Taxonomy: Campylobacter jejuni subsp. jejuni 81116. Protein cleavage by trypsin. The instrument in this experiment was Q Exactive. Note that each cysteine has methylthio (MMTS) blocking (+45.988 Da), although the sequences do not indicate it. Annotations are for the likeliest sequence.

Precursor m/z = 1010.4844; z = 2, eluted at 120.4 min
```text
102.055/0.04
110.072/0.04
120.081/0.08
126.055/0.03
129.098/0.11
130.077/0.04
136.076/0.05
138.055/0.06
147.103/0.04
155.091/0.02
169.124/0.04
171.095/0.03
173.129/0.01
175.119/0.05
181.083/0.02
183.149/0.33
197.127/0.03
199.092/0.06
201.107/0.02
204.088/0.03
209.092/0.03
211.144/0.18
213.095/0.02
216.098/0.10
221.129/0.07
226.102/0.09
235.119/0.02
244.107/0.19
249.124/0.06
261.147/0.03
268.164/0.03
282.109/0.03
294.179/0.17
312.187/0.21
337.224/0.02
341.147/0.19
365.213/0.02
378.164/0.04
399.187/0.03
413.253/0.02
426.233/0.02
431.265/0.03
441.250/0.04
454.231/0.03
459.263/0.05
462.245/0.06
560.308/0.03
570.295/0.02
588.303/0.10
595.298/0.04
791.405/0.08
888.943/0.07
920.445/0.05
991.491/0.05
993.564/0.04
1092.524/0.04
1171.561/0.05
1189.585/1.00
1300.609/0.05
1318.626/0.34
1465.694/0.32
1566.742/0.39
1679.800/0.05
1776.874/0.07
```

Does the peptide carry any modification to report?
No modifications to list.

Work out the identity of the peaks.
175.119 -> y1 +R, 462.245 -> y3 +WT, 791.405 -> y6 +SLE, 920.445 -> y7 +E, 991.491 -> y8 +A, 1092.524 -> y9 +T, 1189.585 -> y10 +P, 595.298 -> y10++, 1318.626 -> y11 +E, 1465.694 -> y12 +F, 1566.742 -> y13 +T, 1776.874 -> y15 +PI, 888.943 -> y15++, 341.147 -> b3 +NEP, 454.231 -> b4 +I, 1171.561 -> y10-H2O, 1300.609 -> y11-H2O, 216.098 -> a2, 426.233 -> a4, 183.149 -> int(PI-CO), 211.144 -> int(PI), 221.129 -> int(TF-CO), 249.124 -> int(TF), 378.164 -> int(TFE), 399.187 -> int(EPTA), 459.263 -> int(PITF), 588.303 -> int(PITFE), 102.055 -> imm. E, 120.081 -> imm. F

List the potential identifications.
NEPITFEPTAESLEWTR 0.99

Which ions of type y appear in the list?
y1, y3, y6, y7, y8, y9, y10, y11, y12, y13 and y15.